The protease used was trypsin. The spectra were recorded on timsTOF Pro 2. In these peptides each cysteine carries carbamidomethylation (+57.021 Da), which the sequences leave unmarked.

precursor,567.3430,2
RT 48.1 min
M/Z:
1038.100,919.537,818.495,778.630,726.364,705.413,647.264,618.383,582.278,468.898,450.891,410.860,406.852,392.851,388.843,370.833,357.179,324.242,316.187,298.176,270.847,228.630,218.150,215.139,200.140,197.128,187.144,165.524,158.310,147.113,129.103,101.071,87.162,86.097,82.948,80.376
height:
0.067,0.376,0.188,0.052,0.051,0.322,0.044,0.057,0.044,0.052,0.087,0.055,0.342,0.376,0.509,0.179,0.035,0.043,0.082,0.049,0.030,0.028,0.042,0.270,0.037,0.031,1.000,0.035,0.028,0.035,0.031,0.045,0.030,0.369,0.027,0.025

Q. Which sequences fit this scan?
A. TLTISSTVLAK, probability 99%

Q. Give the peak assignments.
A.
147.113  y1
218.150  y2
618.383  y6
705.413  y7
818.495  y8
919.537  y9
215.139  b2
316.187  b3
129.103  y1-H2O
200.140  y2-H2O
197.128  b2-H2O
298.176  b3-H2O
187.144  a2
86.097  imm L/I

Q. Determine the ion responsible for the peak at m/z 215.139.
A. The peak at m/z 215.139 belongs to b2, i.e. the first 2 residues (TL), charge 1+.

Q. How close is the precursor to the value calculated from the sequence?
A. The deviation from the calculated m/z of 567.3424 is +1.0 ppm.